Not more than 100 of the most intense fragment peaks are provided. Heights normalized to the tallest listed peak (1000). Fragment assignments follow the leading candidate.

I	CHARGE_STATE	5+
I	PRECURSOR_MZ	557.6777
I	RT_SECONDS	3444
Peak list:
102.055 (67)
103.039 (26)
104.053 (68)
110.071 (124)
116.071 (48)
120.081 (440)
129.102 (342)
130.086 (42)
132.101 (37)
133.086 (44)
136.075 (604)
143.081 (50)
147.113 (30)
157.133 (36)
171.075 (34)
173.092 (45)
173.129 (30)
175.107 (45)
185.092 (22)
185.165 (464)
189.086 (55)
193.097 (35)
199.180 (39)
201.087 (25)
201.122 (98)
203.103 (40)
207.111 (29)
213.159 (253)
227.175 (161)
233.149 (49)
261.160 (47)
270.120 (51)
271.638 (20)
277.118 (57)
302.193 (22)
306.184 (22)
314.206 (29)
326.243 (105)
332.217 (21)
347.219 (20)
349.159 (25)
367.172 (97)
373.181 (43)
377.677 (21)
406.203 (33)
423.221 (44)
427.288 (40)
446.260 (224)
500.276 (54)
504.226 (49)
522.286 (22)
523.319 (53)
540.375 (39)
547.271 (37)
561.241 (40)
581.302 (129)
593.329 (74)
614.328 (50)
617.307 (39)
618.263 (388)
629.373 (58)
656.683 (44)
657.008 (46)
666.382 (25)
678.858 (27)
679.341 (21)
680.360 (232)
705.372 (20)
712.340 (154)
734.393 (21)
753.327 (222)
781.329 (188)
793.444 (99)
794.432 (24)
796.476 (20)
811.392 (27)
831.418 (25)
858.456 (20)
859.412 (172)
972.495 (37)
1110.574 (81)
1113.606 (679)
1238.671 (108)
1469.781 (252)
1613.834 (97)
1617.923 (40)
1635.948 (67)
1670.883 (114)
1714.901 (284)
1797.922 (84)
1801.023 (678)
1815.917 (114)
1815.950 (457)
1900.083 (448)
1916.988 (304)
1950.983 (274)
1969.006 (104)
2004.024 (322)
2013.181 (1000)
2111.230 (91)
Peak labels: 270.120 is y3, 367.172 is y4, 617.307 is y6, 811.392 is y8, 406.203 is y8(2+), 1110.574 is y11, 1238.671 is y12, 500.276 is y14(3+), 1613.834 is y15, 1714.901 is y16, 1815.950 is y17, 1916.988 is y18, 2004.024 is y19, 373.181 is b3, 504.226 is b4, 561.241 is b5, 618.263 is b6, 781.329 is b7, 349.159 is y4-H2O, 1797.922 is y17-H2O, 753.327 is a7, 104.053 is imm(M), 110.071 is imm(H), 120.081 is imm(F), 136.075 is imm(Y)
Putative IDs:
* TRDMGGYSTTTDFIKSVIGHLHPHGG (confidence 99%)
Modifications: none
Cleavages seen: 16 of 25
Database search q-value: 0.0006
Measured neutral mass: 2783.352 Da
Order not shown by the fragments: T1-D3, F13-I14, S16-I18, G19-H20, L21-H22, H24-G26

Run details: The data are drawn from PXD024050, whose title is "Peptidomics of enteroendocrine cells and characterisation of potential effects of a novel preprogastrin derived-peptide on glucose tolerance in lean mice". Sample source (organism): Mus musculus. Proteolytic enzyme: trypsin. Mass spectrometer: Q Exactive.